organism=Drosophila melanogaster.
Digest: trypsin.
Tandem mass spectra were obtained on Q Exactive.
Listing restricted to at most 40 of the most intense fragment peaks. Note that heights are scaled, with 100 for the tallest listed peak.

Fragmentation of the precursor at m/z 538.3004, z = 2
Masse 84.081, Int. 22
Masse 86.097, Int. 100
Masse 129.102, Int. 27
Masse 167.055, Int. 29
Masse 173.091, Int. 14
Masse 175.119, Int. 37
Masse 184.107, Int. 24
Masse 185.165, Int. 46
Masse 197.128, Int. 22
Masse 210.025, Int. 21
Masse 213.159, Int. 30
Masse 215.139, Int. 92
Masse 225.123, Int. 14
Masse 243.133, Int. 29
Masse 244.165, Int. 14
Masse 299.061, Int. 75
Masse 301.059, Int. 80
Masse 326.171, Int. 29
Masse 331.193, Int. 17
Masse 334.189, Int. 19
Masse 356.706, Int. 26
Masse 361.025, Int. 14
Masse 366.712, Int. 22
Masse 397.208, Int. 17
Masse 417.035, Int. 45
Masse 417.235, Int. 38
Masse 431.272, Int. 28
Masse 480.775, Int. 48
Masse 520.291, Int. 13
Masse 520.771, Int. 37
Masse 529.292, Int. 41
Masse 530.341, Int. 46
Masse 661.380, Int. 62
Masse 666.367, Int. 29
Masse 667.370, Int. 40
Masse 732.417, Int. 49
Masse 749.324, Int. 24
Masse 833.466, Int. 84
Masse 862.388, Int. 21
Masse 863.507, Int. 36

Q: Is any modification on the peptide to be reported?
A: None to report.

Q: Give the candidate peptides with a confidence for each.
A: ELTAMVQKR
Confidence: almost certain

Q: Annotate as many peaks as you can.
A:
84.081 K-NH3 immonium
86.097 L/I immonium
173.091 internal-TA
175.119 y1
215.139 a2
225.123 b2-H2O
243.133 b2
326.171 b3-H2O
331.193 y5++
366.712 y6++
397.208 b4-H2O
417.235 y7++
431.272 y3
529.292 parent-H2O++
530.341 y4
661.380 y5
732.417 y6
833.466 y7

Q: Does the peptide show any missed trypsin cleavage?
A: 1, C-terminal to K8.